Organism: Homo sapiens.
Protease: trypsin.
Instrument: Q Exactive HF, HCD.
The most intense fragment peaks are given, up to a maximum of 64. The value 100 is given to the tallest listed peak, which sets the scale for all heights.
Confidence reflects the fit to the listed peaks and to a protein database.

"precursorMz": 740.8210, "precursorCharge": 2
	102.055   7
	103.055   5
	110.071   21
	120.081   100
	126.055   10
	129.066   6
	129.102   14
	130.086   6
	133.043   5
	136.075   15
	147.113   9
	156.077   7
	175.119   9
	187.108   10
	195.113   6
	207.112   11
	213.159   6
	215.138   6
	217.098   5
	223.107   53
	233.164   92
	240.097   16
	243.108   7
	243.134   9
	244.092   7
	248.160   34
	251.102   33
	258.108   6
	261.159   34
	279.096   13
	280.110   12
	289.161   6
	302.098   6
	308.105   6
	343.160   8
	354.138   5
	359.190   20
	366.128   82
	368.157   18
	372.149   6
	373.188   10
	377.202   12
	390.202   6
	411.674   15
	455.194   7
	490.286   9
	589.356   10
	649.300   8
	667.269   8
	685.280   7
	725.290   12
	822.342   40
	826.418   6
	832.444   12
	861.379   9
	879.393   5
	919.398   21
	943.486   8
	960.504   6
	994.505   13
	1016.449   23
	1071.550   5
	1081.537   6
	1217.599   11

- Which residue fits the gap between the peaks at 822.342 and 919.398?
  Gap: 97.056 | Match: proline (P) | Residue mass: 97.053

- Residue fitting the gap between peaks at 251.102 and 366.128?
  The observed gap, 115.026, agrees with the residue mass of aspartate (D), 115.027.

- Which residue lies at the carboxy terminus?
  Histidine, H.

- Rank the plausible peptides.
  SYDVPPPPMEPDH [0.99]

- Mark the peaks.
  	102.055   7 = imm E
	103.055   5 = ?
	110.071   21 = imm H
	120.081   100 = ?
	126.055   10 = ?
	129.066   6 = ?
	129.102   14 = ?
	130.086   6 = ?
	133.043   5 = ?
	136.075   15 = imm Y
	147.113   9 = ?
	156.077   7 = y1+
	175.119   9 = ?
	187.108   10 = ?
	195.113   6 = ?
	207.112   11 = ?
	213.159   6 = ?
	215.138   6 = ?
	217.098   5 = ?
	223.107   53 = a2+
	233.164   92 = ?
	240.097   16 = ?
	243.108   7 = ?
	243.134   9 = ?
	244.092   7 = ?
	248.160   34 = ?
	251.102   33 = b2+
	258.108   6 = ?
	261.159   34 = ?
	279.096   13 = ?
	280.110   12 = ?
	289.161   6 = ?
	302.098   6 = ?
	308.105   6 = ?
	343.160   8 = ?
	354.138   5 = ?
	359.190   20 = ?
	366.128   82 = b3+
	368.157   18 = y3+
	372.149   6 = ?
	373.188   10 = ?
	377.202   12 = ?
	390.202   6 = ?
	411.674   15 = y7++
	455.194   7 = int PPME
	490.286   9 = ?
	589.356   10 = ?
	649.300   8 = int PPPPME
	667.269   8 = int PPMEPD
	685.280   7 = ?
	725.290   12 = y6+
	822.342   40 = y7+
	826.418   6 = ?
	832.444   12 = ?
	861.379   9 = ?
	879.393   5 = ?
	919.398   21 = y8+
	943.486   8 = ?
	960.504   6 = ?
	994.505   13 = ?
	1016.449   23 = y9+
	1071.550   5 = ?
	1081.537   6 = ?
	1217.599   11 = ?

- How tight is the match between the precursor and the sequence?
  That is an error of -4.4 ppm, since the calculated m/z is 740.8243.

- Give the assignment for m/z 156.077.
  The ion y1+ accounts for m/z 156.077: the last residue (H), charge 1+.